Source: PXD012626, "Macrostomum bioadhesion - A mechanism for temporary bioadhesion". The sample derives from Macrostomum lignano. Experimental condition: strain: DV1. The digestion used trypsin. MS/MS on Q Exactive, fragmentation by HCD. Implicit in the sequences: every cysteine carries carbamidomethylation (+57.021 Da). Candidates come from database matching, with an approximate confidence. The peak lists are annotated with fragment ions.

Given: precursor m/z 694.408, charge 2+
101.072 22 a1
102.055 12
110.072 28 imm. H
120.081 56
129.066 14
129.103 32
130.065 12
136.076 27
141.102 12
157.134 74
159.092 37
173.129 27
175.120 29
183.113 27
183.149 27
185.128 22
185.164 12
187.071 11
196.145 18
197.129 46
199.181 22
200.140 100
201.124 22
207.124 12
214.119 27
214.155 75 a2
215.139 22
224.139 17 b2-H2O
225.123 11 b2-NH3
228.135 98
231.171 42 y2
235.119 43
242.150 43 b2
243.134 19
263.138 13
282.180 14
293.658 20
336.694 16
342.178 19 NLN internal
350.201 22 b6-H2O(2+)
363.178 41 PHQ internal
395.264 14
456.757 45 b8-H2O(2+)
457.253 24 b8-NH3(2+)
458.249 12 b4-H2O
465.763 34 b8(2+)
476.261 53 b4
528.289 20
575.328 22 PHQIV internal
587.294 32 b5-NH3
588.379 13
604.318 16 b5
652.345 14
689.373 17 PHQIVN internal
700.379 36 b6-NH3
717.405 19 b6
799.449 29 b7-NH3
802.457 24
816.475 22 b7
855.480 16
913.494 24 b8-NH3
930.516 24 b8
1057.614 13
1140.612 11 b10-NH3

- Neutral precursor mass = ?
  1386.801 Da, where the mass equals 2 times (m/z − 1.00728).

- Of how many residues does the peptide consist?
  12 residues in total.

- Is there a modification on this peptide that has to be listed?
  Nope.

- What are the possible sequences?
  QLPHQIVNLNLV, probability 99%

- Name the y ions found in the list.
  y2.

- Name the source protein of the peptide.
  Glutathione transferase (A0A1I8FGQ9), residues 257 to 268; it is shared, with other genes numbering 15.

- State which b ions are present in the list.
  b2, b4, b5, b6, b7 and b8.